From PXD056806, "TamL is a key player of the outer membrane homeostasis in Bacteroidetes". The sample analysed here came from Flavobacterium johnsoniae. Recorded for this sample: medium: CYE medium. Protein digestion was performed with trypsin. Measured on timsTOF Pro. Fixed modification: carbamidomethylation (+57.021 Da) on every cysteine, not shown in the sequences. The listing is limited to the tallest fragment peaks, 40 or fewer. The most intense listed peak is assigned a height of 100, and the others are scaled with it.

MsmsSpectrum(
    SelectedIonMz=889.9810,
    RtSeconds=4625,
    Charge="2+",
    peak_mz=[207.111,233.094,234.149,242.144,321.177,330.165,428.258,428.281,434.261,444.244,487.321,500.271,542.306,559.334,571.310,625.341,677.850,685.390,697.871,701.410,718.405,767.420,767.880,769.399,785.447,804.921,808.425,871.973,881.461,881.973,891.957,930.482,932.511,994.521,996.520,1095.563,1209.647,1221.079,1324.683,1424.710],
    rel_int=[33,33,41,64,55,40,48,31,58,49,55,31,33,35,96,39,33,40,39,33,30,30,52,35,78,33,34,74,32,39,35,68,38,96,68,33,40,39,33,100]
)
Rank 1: GIAITDLTFENGLISSK
Match probability: 99%
Competing matches: n/a
PTMs: none
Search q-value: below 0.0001
Protein match: Aldehyde oxidase (BKM63_20300, A0A1J7CFH1)
Neutral mass: 1777.947 Da
Assigned peaks:
234.149,y2
321.177,y3
330.165,int. ITD
434.261,y4
571.310,b6
718.405,y7
767.420,b8-H2O
769.399,y14 2+
785.447,b8
804.921,y15 2+
881.461,prec-NH3 2+
932.511,b9
994.521,y9
1095.563,y10
1424.710,y13